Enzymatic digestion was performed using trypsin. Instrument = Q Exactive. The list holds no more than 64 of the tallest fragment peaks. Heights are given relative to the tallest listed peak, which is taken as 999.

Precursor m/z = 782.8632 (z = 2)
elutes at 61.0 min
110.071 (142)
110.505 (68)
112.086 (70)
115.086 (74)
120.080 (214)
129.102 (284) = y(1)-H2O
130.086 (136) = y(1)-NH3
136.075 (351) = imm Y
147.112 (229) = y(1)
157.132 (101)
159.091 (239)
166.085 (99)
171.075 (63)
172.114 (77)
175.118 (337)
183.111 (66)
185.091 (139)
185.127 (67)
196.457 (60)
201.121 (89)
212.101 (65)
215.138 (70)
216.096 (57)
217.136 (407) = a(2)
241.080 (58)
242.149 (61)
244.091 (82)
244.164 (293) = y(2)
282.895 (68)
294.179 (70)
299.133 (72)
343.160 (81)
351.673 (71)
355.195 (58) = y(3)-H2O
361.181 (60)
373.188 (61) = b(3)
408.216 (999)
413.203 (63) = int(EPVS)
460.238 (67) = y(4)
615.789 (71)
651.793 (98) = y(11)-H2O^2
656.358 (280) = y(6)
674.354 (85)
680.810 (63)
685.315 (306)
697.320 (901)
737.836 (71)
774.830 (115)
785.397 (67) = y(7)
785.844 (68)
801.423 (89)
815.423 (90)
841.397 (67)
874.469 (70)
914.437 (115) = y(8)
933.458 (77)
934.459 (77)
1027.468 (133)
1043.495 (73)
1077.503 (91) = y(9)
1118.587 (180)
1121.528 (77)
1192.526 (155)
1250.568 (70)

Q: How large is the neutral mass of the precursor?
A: That works out to 1563.712 Da: (m/z − 1.00728) × 2.

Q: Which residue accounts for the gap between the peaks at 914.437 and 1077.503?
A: The spacing comes out at 163.066. That corresponds to tyrosine (Y), residue mass 163.063.

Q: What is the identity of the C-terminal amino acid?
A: Lysine (K).

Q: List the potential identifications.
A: MLQDYEEPVSEPK
Conf.: high
Runners-up: none

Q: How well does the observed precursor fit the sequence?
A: Theory gives m/z 782.8636; the error is then -0.5 ppm.

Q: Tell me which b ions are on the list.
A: b3.

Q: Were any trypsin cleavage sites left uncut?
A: Zero.